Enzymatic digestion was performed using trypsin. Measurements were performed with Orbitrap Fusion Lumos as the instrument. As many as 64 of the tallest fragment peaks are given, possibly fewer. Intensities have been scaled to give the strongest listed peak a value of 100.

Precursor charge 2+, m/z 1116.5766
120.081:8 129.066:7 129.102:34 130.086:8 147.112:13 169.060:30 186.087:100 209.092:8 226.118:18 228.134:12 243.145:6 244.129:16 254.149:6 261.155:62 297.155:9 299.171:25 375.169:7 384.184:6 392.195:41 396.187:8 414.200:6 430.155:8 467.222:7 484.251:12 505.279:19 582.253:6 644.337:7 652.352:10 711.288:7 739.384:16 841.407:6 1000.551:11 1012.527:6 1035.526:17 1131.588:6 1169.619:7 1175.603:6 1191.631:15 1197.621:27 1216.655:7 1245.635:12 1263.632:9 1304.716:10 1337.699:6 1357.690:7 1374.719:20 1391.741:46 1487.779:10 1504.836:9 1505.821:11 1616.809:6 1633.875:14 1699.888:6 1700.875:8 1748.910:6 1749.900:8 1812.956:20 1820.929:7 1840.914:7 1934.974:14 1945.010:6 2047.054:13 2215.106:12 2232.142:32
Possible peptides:
1. GQLNADEISLRPAQSFLMNK | almost certain, 99%
Modified residues: none; Elemental formula: C96H158N28O31S; Matched intensity: 76%; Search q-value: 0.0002; Precursor neutral mass: 2231.139 Da; Residues the ladder does not order: G1-Q2, N4-A5, P12-Q14
Peak labels: 120.08 [immonium F] | 129.10 [y1-H2O] | 130.09 [y1-NH3] | 147.11 [y1] | 169.06 [b2-NH3] | 186.09 [b2] | 228.13 [LN internal] | 243.15 [y2-H2O] | 244.13 [y2-NH3] | 261.16 [y2] | 297.16 [PAQ internal] | 299.17 [b3] | 375.17 [y3-NH3] | 392.20 [y3] | 396.19 [b4-NH3] | 414.20 [LNAD internal] | 430.16 [NADE internal] | 467.22 [b5-NH3] | 484.25 [b5] | 505.28 [y4] | 582.25 [b6-NH3] | 644.34 [PAQSFL internal] | 652.35 [y5] | 711.29 [b7-NH3] | 739.38 [y6] | 841.41 [b8] | 1035.53 [y9] | 1169.62 [a11] | 1191.63 [y10] | 1197.62 [b11] | 1304.72 [y11] | 1374.72 [y12-NH3] | 1391.74 [y12] | 1504.84 [y13] | 1633.88 [y14] | 1748.91 [y15] | 1749.90 [y15 M+1] | 2047.05 [y18] | 2232.14 [precursor]